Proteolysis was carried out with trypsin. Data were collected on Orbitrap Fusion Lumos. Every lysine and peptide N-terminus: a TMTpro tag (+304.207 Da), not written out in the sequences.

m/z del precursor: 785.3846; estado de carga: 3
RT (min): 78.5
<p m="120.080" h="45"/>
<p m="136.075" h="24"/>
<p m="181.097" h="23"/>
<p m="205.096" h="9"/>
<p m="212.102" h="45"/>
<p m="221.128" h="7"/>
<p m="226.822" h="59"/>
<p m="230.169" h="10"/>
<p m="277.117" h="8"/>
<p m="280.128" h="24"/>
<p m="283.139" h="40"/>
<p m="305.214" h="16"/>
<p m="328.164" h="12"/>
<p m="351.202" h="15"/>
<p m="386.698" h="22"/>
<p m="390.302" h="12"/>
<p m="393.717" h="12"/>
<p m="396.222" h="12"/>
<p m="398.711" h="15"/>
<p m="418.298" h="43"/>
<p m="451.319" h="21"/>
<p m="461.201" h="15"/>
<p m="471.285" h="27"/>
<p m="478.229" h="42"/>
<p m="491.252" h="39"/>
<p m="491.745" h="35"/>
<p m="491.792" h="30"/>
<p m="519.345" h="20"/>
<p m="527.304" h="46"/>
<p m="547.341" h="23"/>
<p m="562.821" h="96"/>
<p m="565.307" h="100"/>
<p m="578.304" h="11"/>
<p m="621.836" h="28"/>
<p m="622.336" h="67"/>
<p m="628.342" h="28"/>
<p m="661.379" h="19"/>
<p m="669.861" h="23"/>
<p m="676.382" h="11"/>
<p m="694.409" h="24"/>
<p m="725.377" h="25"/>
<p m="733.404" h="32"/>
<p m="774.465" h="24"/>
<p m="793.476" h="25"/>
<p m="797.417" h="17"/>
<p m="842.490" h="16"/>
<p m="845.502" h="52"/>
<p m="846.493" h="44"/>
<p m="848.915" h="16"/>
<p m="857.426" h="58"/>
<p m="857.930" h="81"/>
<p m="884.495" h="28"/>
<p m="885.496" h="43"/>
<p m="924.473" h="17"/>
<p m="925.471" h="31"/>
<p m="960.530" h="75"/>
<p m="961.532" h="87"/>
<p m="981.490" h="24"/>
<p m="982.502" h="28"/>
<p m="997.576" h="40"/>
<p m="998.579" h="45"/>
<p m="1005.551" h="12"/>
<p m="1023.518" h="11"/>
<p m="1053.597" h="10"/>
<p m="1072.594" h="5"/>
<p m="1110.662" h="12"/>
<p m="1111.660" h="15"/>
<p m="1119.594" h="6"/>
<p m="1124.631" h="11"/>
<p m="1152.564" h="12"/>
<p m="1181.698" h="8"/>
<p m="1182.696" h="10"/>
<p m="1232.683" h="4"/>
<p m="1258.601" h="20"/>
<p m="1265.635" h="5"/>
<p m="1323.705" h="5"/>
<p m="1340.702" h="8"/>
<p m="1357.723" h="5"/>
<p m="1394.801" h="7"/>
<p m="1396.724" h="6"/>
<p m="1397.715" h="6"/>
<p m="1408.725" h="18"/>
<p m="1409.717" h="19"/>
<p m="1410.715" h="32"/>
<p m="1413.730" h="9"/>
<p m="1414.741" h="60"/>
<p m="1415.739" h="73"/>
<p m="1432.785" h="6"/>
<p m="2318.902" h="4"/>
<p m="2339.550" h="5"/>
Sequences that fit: {"INELAHAAMTNQDYPTFN": 0.98}
Mods: only the fixed ones
Formula: C97[13C]7H157N25[15N]2O33S
Precursor error: -0.6 ppm
Matched intensity: 29%
Backbone bonds with an ion: 10 of 17
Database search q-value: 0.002
Observed mass: 2353.132 Da
Specificity: one end was not made by the enzyme
Fragment assignments: [(120.080, "Imm-F"), (136.075, "Imm-Y"), (280.128, "y2+"), (305.214, "tag ion"), (390.302, "a1+"), (418.298, "b1+"), (461.201, "y4-NH3+"), (478.229, "y4+"), (527.304, "b7++"), (562.821, "b8++"), (628.342, "b9++"), (661.379, "b3+"), (669.861, "b10-H2O++"), (774.465, "b4+"), (845.502, "b5+"), (848.915, "b13-NH3++"), (857.426, "b13++"), (857.930, "b13++ isotope"), (1053.597, "b7+"), (1124.631, "b8+")]